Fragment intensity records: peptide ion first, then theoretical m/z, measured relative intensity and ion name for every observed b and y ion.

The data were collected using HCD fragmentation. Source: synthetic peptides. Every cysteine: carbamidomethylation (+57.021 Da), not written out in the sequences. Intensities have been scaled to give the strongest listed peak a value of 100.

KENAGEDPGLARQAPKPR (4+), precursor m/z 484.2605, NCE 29
175.119(0.5) (y1)
249.163(1.6) (y4^2)
250.627(0.3) (b5^2)
258.145(0.8) (b2)
272.172(1.9) (y2)
284.682(0.3) (y5^2)
315.148(0.6) (b6^2)
346.217(0.6) (y9^3)
372.188(1.5) (b3)
372.662(1.0) (b7^2)
397.575(100.0) (y11^3)
400.267(0.4) (y3)
426.762(0.4) (y7^2)
435.918(3.8) (y12^3)
443.225(2.1) (b4)
462.280(5.5) (y8^2)
478.932(0.6) (y13^3)
497.319(3.4) (y4)
497.939(1.8) (y14^3)
500.246(3.7) (b5)
518.822(6.0) (y9^2)
521.618(1.4) (y15^3)
547.333(22.3) (y10^2)
559.632(1.5) (y16^3)
595.859(37.5) (y11^2)
602.647(0.7) (y17^3)
629.289(4.0) (b6)
653.373(5.2) (y12^2)
683.839(0.8) (b13^2)
696.415(0.3) (y6)
717.894(1.2) (y13^2)
719.358(1.0) (b14^2)
744.316(22.4) (b7)
746.405(4.1) (y14^2)
781.924(1.3) (y15^2)
898.390(0.8) (b9)

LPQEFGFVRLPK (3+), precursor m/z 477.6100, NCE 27
147.113(7.4) (y1)
211.144(14.3) (b2)
244.166(7.3) (y2)
408.758(3.6) (y7^2)
468.245(3.8) (b4)
482.292(12.5) (y8^2)
513.351(4.4) (y4)
537.790(17.0) (b9^2)
546.814(22.2) (y9^2)
594.332(6.3) (b10^2)
610.843(41.7) (y10^2)
612.419(5.2) (y5)
659.369(100.0) (y11^2)
816.509(5.9) (y7)
963.577(5.6) (y8)
1092.620(6.9) (y9)

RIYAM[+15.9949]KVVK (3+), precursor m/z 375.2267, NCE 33
147.113(100.0) (y1)
173.128(10.5) (y3^2)
246.181(38.4) (y2)
270.192(64.1) (b2)
345.250(27.7) (y3)
433.256(80.6) (b3)
439.749(9.0) (b7^2)
473.345(13.0) (y4)
504.293(87.8) (b4)
651.328(29.5) (b5)
779.423(11.0) (b6)

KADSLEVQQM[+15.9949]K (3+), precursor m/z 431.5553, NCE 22
147.113(4.6) (y1)
200.139(0.7) (b2)
211.607(0.8) (y3^2)
258.145(3.5) (b5^2)
275.636(10.5) (y4^2)
294.148(7.9) (y2)
315.166(3.2) (b3)
322.666(9.8) (b6^2)
325.171(28.7) (y5^2)
372.200(2.8) (b7^2)
389.692(2.3) (y6^2)
402.198(26.0) (b4)
422.207(21.4) (y3)
436.230(1.8) (b8^2)
500.259(1.6) (b9^2)
515.282(56.1) (b5)
550.265(59.4) (y4)
573.777(1.8) (b10^2)
644.325(100.0) (b6)
649.334(43.8) (y5)
743.393(14.5) (b7)
778.376(10.8) (y6)
871.452(1.5) (b8)
999.511(0.3) (b9)

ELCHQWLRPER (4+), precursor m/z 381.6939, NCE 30
175.119(49.8) (y1)
243.134(4.4) (b2)
279.161(11.9) (y4^2)
335.703(37.9) (y5^2)
374.537(73.3) (y8^3)
401.214(35.3) (y3)
407.538(6.1) (b9^3)
427.880(65.5) (y9^3)
428.743(57.7) (y6^2)
492.772(100.0) (y7^2)
561.302(39.5) (y8^2)
641.317(6.3) (y9^2)

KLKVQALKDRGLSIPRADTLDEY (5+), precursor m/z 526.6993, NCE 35
182.081(100.0) (y1)
242.186(8.8) (b2)
299.208(0.4) (b5^2)
311.124(1.3) (y2)
334.726(0.7) (b6^2)
370.281(2.3) (b3)
391.268(0.4) (b7^2)
394.256(0.4) (b10^3)
469.350(1.8) (b4)
479.968(2.2) (b13^3)
517.663(1.4) (b14^3)
590.880(0.8) (b10^2)
664.069(15.2) (b18^3)
668.445(0.8) (b6)
697.751(30.5) (b19^3)
719.449(3.1) (b13^2)
735.446(10.4) (b20^3)
773.788(34.5) (b21^3)
775.991(1.2) (b14^2)
1024.651(0.9) (b9)

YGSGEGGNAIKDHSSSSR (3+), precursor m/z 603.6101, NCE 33
221.092(33.7) (b2)
308.124(8.7) (b3)
452.218(7.6) (y8^2)
523.247(11.1) (y5)
629.810(10.7) (y12^2)
658.321(69.9) (y13^2)
660.306(13.8) (y6)
722.842(27.1) (y14^2)
751.353(47.5) (y15^2)
775.333(18.7) (y7)
794.869(56.3) (y16^2)
823.380(100.0) (y17^2)
903.428(21.6) (y8)

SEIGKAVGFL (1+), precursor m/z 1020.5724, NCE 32
217.082(33.9) (b2)
279.170(2.6) (y2)
330.166(17.7) (b3)
336.192(2.2) (y3)
387.187(21.5) (b4)
435.260(1.8) (y4)
515.282(25.0) (b5)
586.320(100.0) (b6)
634.392(11.9) (y6)
685.388(55.0) (b7)
691.414(16.8) (y7)
742.409(13.8) (b8)
804.498(6.7) (y8)
889.478(13.0) (b9)

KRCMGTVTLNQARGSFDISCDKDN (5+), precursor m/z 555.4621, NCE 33
133.061(100.0) (y1)
285.203(1.9) (b2)
326.124(5.9) (y5^2)
367.675(6.5) (b6^2)
369.640(11.2) (y6^2)
376.183(10.0) (y3)
417.210(12.3) (b7^2)
426.182(2.2) (y7^2)
454.232(2.9) (b12^3)
467.733(13.6) (b8^2)
491.210(20.1) (y4)
506.266(5.1) (b13^3)
524.276(13.7) (b9^2)
525.273(11.3) (b14^3)
554.284(9.1) (b15^3)
581.297(9.5) (b10^2)
641.649(16.4) (b17^3)
645.326(6.8) (b11^2)
651.240(21.1) (y5)
679.344(5.2) (b18^3)
734.344(2.8) (b6)
738.272(24.8) (y6)
758.895(3.5) (b13^2)
833.412(4.9) (b7)
961.970(28.5) (b17^2)